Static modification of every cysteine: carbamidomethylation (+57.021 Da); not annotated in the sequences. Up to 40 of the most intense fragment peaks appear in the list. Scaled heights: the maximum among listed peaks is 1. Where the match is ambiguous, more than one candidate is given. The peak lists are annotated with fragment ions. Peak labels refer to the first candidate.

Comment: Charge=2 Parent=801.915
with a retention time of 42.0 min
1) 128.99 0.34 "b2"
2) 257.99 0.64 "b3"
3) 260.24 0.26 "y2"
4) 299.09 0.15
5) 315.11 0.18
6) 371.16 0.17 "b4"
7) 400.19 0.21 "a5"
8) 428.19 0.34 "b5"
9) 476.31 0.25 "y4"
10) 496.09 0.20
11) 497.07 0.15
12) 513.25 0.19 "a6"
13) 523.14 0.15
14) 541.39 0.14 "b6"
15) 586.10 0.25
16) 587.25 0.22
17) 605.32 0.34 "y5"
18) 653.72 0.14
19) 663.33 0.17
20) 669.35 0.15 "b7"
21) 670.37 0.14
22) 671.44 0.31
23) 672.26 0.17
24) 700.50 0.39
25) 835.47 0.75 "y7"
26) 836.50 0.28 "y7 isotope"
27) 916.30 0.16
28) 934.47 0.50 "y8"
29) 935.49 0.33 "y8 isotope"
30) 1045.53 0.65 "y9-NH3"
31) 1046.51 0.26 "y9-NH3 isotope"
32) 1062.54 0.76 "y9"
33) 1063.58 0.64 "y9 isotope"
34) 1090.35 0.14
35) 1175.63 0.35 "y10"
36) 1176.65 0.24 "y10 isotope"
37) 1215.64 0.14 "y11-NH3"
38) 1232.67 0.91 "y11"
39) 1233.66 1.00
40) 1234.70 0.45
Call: GAEIGIQVTEESELK - 99%
Modifications: none

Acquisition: The specimen is from Arabidopsis thaliana. Recorded for this sample: treatment: CLE45 peptide; material: roots; dose: 20 nM; time: 3 h treatment; extract: anti-GFP immunoprecipitate, gel lane 15-250 kDa. Digest: trypsin. Mass spectrometer used: Orbitrap Fusion. The fragment scans are low resolution (about ±0.5 m/z).